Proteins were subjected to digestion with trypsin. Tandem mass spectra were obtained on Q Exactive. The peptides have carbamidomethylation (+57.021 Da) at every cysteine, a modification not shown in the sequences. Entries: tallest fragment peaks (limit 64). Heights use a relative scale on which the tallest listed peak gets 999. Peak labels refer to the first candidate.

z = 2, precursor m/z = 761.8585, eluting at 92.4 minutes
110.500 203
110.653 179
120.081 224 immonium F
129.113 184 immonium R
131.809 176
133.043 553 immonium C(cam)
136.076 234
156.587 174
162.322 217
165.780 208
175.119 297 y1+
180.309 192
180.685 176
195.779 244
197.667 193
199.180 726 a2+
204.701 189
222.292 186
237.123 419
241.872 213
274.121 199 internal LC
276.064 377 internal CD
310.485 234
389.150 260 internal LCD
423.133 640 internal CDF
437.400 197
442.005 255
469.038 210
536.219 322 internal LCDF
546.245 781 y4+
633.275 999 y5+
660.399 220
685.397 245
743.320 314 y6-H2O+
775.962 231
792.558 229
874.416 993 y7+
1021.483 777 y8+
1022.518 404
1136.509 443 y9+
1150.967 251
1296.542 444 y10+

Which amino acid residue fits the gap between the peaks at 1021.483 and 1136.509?
That is a gap of 115.026, so it matches aspartate (D) (residue mass 115.027).

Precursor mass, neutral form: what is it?
M = (m/z − 1.00728) × 2 = 1521.702 Da.

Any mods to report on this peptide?
No, there is none to report.

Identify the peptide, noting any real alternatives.
LLCDFLQSPNCR [firm, 99%]